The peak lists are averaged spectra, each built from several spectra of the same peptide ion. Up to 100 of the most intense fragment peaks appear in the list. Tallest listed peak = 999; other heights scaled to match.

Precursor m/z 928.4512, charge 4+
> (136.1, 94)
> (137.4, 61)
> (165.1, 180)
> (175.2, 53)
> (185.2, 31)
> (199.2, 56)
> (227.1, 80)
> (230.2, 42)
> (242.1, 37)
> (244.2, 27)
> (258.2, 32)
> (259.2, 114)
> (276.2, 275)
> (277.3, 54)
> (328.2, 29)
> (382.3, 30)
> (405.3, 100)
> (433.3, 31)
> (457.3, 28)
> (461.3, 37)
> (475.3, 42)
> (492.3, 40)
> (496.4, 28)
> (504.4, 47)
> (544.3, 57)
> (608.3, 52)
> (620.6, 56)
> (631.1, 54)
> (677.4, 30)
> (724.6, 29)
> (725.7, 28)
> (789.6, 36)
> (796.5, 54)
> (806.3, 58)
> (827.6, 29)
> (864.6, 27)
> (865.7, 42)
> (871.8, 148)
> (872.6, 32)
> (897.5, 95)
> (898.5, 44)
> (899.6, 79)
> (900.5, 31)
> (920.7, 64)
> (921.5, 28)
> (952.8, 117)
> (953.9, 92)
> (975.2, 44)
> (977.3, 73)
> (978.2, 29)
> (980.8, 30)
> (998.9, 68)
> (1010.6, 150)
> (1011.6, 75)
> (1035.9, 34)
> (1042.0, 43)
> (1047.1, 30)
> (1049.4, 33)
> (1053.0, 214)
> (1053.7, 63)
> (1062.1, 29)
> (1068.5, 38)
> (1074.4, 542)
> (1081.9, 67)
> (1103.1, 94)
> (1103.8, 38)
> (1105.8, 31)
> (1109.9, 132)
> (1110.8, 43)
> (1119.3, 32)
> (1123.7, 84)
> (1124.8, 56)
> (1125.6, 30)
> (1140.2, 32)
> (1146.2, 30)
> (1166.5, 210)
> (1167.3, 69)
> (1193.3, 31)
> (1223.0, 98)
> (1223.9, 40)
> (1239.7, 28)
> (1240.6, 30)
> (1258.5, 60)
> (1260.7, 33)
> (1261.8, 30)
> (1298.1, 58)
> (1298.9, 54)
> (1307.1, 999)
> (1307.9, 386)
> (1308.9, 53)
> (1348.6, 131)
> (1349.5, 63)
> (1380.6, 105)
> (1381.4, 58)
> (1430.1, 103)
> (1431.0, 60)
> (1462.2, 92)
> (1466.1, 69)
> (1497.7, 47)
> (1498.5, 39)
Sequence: FQESPEAYM(ox)PAIIAQDRDQLMHLLTYETVER (very high)
Monoisotopic mass: 3709.7756 Da
Matched intensity: 49%
Protein's organism: Zea mays
Peak labels: 136.1 Y immonium | 175.2 y1+ | 258.2 b2-H2O+ | 259.2 b2-NH3+ | 276.2 b2+ | 405.3 b3+ | 492.3 b4+ | 504.4 y4+ | 796.5 y6+ | 871.8 y22+++ | 897.5 y7+ | 898.5 y7+ iso1 | 952.8 y15++ | 1010.6 y8+ | 1011.6 y8+ iso1 | 1074.4 y17++ | 1103.1 y28+++ | 1109.9 y18++ | 1123.7 y9+ | 1124.8 y9+ iso1 | 1166.5 y19++ | 1223.0 y20++ | 1260.7 y10+ | 1261.8 y10+ iso1 | 1307.1 y22++ | 1380.6 y23++ or b12+ | 1462.2 y24++

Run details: The specimen is from Zea mays. Which fragmentation method? HCD. The fragment scans are low resolution (about ±0.5 m/z).